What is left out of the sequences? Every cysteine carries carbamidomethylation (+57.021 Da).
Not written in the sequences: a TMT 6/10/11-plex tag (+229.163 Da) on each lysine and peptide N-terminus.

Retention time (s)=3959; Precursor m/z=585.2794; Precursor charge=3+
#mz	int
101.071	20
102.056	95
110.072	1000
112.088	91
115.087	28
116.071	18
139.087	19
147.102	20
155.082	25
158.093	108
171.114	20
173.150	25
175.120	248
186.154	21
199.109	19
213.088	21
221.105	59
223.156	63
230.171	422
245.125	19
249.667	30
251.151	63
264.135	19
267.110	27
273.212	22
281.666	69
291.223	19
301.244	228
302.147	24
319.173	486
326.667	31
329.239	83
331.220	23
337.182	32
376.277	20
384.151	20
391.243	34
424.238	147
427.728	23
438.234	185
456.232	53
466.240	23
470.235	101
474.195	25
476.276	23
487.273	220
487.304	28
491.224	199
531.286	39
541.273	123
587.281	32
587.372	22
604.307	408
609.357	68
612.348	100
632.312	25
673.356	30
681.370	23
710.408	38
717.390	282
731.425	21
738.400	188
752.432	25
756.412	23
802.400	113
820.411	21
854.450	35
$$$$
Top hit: VM(ox)S(ph)QEHLLGDGSR 0.99
PTMs: oxidation on M2 and phosphorylation on S3; Calculated monoisotopic mass: 1752.8069 Da; Organism: Mus musculus; Observed mass: 1752.816 Da
Labelled peaks: 101.071 is immonium Q, 102.056 is immonium E, 110.072 is immonium H, 112.088 is immonium R-NH3, 158.093 is y1-NH3, 171.114 is internal-LG, 175.120 is y1, 223.156 is internal-HL-CO, 230.171 is intact tag, 245.125 is y2-NH3, 251.151 is internal-HL, 267.110 is internal-EH, 301.244 is a1, 302.147 is y3-NH3, 319.173 is y3, 329.239 is b1, 427.728 is y8²⁺, 470.235 is b6-H3PO4²⁺, 474.195 is y5-NH3, 476.276 is b2, 491.224 is y5, 587.281 is y6-NH3, 604.307 is y6, 632.312 is b8²⁺, 673.356 is b4-H3PO4, 717.390 is y7, 802.400 is b5-H3PO4, 854.450 is y8

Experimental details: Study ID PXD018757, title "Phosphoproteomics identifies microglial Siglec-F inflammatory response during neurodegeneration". The analysed material came from Mus musculus. Conditions of this sample: method: TMT labelled, phosphopeptide enrichment, LC-MS/MS. Proteins were proteolysed with trypsin. Fragmentation by HCD.